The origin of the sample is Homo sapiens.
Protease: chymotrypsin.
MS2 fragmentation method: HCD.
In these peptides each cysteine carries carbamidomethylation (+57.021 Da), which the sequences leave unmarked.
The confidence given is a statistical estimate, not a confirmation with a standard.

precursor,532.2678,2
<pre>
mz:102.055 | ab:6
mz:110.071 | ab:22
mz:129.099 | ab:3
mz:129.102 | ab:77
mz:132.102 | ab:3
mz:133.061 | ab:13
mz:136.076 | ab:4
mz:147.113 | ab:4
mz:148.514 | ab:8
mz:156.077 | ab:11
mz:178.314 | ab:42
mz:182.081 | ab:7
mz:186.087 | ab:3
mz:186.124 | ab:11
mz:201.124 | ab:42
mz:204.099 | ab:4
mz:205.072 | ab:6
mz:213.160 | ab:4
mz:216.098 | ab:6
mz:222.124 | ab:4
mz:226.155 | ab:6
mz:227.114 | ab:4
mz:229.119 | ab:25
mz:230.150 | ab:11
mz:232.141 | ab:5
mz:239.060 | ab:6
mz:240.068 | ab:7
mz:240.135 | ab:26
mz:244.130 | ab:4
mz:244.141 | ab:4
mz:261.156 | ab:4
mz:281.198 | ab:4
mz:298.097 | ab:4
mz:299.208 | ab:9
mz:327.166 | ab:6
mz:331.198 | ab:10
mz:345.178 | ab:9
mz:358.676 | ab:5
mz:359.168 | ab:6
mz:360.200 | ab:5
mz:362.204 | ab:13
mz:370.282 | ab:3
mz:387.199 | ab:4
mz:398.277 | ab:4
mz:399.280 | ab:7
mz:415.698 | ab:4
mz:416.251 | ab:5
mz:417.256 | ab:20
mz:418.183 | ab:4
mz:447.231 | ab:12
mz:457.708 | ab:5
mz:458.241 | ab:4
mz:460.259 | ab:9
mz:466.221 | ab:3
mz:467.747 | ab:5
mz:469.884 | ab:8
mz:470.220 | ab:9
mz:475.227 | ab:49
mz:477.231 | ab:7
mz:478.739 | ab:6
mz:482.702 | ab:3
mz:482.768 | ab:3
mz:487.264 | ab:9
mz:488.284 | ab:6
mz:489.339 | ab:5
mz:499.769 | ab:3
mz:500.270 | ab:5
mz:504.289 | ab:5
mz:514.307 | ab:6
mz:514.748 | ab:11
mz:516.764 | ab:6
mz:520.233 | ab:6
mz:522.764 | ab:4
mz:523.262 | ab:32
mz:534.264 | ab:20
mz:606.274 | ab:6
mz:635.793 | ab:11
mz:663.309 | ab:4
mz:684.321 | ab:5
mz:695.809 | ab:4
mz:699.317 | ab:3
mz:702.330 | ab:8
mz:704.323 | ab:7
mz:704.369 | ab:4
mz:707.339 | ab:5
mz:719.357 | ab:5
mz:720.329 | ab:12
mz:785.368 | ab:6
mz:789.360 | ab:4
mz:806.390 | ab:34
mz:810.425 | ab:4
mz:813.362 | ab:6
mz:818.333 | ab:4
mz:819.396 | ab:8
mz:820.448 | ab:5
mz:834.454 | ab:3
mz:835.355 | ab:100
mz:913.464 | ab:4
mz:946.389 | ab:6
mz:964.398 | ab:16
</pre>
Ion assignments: 133.061 y1 +N | 261.156 y2 +K | 362.204 y3 +T | 477.231 y4 +D | 606.274 y5 +E | 719.357 y6 +L | 806.390 y7 +S | 467.747 y8^2+ +K | 345.178 b3 +EKS | 702.330 b6 +LED | 244.130 y2-NH3 | 789.360 y7-NH3 | 240.135 b2-H2O | 327.166 b3-H2O | 684.321 b6-H2O | 785.368 b7-H2O | 913.464 b8-H2O | 102.055 a1 | 230.150 a2 | 523.262 p-H2O^2+
Candidates, best first:
#1 EKSLEDTKN - 99%
Mods: none
Monoisotopic mass: 1062.5193 Da
Error: +1.6 ppm
Matched intensity: 20%
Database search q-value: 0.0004
Species: Homo sapiens
Precursor neutral mass: 1062.521 Da
Stretches of unproven order: none